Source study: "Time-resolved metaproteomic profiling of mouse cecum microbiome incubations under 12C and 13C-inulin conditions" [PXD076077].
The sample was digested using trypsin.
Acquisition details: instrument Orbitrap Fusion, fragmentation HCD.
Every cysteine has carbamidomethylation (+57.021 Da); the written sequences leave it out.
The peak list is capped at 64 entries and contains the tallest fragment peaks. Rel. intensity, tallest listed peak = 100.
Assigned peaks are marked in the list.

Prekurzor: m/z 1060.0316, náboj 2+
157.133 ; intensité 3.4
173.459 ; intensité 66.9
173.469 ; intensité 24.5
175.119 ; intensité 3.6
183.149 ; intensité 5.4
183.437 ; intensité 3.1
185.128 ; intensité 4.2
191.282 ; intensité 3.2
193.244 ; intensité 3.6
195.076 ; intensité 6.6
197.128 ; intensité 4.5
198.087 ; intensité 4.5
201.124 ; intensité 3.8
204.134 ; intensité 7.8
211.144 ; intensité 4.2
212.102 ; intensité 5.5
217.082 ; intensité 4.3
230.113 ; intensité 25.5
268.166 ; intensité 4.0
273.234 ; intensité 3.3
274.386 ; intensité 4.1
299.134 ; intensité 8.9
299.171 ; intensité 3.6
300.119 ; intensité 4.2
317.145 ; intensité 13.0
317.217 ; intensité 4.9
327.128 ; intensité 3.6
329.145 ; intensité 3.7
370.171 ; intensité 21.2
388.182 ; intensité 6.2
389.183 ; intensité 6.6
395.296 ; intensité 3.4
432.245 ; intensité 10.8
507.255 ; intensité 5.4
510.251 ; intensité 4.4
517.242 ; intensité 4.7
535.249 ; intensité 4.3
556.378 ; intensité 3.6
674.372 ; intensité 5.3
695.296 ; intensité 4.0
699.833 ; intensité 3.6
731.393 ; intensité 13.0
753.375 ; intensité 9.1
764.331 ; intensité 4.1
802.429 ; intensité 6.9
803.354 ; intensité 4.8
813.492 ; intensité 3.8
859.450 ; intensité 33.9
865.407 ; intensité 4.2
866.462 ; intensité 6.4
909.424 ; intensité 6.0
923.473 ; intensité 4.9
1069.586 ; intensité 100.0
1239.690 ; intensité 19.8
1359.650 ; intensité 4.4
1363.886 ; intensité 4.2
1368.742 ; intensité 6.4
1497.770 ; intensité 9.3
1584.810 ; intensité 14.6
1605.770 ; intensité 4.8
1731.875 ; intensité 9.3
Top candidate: no confident match
Measured neutral mass: 2118.049 Da